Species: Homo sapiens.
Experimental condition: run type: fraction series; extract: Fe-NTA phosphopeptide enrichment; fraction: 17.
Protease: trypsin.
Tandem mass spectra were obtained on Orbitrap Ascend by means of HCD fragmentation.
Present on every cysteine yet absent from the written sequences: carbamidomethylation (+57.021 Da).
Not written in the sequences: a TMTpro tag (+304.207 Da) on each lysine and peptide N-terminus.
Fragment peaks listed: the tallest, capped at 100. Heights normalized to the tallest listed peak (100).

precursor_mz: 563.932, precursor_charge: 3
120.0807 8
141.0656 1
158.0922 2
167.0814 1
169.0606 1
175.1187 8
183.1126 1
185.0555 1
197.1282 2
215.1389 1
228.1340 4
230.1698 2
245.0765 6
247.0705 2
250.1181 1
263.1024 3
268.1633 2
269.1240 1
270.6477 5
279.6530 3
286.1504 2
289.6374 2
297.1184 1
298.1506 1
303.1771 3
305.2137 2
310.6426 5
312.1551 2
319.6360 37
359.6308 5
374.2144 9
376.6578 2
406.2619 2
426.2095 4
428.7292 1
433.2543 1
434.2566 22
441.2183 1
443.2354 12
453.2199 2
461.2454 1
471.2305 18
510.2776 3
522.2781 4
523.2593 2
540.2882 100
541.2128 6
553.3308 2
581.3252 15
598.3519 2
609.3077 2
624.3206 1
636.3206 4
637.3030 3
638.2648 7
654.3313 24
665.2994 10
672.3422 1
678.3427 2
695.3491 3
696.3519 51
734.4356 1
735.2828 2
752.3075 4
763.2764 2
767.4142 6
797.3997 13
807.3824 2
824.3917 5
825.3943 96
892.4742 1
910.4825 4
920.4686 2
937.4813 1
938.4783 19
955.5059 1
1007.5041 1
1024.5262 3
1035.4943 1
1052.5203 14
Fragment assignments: 540.29: y5-H3PO4, 825.39: b4, 696.35: b3, 319.64: y5^2, 654.33: y6-H3PO4, 434.26: b1, 938.48: b5, 581.33: b2, 1052.52: b6, 797.40: a4, 443.24: y4-H3PO4, 374.21: y3, 175.12: y1, 120.08: immonium F, 638.26: y5, 767.41: y7-H3PO4, 541.21: y4, 245.08: int. DE, 270.65: y5-H3PO4^2, 228.13: int. LN, 752.31: y6, 910.48: a5, 263.10: int. FD, 303.18: y2, 1024.53: a6, 807.38: b4-H2O, 553.33: a2, 286.15: y2-NH3, 406.26: a1, 735.28: y6-NH3, 678.34: b3-H2O, 376.66: y6^2, 305.21: cleaved tag, 158.09: y1-NH3, 920.47: b5-H2O, 1035.49: b6-NH3
Proposed sequence: EFDELNPS[+79.9663]AQR
Confidence in the match: 99%
Could also be: n/a
Mods: phosphorylation on S8
Molecular formula: C63[13C]7H110N17[15N]2O27P
Bonds covered: 10 of 10
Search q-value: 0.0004
Protein match: Sarcoplasmic/endoplasmic reticulum calcium ATPase 2 (ATP2A2, P16615)
Location: 656-666
Precursor neutral mass: 1688.774 Da
Order not shown by the fragments: none